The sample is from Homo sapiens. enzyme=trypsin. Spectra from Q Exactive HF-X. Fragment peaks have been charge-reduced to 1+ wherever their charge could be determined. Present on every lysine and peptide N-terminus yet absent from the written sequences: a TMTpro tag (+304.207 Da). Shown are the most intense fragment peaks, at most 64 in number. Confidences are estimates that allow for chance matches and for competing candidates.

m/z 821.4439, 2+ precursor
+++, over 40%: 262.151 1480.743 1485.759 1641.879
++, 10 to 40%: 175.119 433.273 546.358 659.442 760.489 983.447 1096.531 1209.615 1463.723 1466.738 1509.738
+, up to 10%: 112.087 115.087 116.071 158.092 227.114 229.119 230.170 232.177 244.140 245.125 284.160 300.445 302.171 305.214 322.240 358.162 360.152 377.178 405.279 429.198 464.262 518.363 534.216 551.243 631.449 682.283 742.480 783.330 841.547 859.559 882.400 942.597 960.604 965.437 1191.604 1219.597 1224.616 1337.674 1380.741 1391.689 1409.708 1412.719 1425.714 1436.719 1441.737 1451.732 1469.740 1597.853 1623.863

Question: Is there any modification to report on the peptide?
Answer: Nope.

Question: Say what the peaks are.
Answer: 175.12 is y1 +R | 262.15 is y2 +S | 377.18 is y3 +D | 551.24 is y5 +SS | 682.28 is y6 +M | 783.33 is y7 +T | 882.40 is y8 +V | 983.45 is y9 +T | 1096.53 is y10 +I | 1209.62 is y11 +L | 433.27 is b1 +Q | 546.36 is b2 +L | 659.44 is b3 +I | 760.49 is b4 +T | 859.56 is b5 +V | 960.60 is b6 +T | 1380.74 is b10 | 158.09 is y1-NH3 | 244.14 is y2-H2O | 245.13 is y2-NH3 | 360.15 is y3-NH3 | 534.22 is y5-NH3 | 965.44 is y9-H2O | 1191.60 is y11-H2O | 742.48 is b4-H2O | 841.55 is b5-H2O | 942.60 is b6-H2O | 405.28 is a1 | 518.36 is a2 | 631.45 is a3 | 1641.88 is precursor | 284.16 is internal-TVT-H2O | 302.17 is internal-TVT | 112.09 is Imm-R-NH3 | 305.21 is cleaved tag

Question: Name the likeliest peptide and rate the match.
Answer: QLITVTMSSDSR
Posterior probability: 99%